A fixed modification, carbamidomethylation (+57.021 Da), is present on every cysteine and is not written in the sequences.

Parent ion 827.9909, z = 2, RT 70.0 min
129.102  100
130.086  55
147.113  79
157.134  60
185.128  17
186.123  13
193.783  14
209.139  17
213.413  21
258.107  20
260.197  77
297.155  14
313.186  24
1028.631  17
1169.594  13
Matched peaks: 129.102 y1-18, 147.113 y1, 260.197 y2, 157.134 a2, 130.086 y1-17, 313.186 b3, 258.107 internal QE, 1028.631 y9, 185.128 b2, 186.123 internal GK
Call: ALQEGKVESLNLIIK
Confidence: strong, 90%
Explained intensity: 85%
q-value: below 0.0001

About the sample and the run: Derived from Microbacterium sp. LEw-1055. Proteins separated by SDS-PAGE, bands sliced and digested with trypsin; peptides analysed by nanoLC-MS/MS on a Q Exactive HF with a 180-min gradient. The sample: strain: Viu22. enzyme=trypsin. For these measurements the instrument was Q Exactive HF.